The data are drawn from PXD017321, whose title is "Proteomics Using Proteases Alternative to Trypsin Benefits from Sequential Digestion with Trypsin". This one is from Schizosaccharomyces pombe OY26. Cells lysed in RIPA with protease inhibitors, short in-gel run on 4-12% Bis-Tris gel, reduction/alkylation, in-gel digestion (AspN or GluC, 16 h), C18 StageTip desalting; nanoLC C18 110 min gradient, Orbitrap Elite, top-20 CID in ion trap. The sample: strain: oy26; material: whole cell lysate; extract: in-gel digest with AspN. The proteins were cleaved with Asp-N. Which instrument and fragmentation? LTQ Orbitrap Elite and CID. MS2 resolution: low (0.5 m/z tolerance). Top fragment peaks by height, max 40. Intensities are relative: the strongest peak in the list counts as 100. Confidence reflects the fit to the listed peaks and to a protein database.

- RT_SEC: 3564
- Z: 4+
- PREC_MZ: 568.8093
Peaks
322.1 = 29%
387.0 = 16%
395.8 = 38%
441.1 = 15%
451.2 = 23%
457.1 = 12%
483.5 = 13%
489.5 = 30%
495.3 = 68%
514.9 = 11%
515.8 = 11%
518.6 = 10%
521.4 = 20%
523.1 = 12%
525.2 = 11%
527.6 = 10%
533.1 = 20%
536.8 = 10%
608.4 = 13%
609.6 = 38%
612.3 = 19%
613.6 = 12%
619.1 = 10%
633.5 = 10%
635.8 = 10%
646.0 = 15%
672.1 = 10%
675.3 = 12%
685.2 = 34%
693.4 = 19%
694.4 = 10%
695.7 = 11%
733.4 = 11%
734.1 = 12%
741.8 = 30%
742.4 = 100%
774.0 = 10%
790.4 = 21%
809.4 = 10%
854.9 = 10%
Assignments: y2 at 322.1 | y3 at 451.2 | y5 at 693.4 | y6^2+ at 395.8 | y13^2+ at 774.0 | b5 at 612.3 | b12^2+ at 685.2 | b13^3+ at 495.3 | b15^2+ at 854.9 | y5-18 at 675.3 | y6 or b14^2+ at 790.4 | y5 M+1 at 694.4
Plausible peptides: {"DRVLKNSARISQNPELEFR": "very high, 99%"}
Calculated monoisotopic mass: 2271.2084 Da | Error: -0.1 ppm | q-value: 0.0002 | Organism: Schizosaccharomyces pombe | Order taken from the database: D1-K5, S7-Q12, F18-R19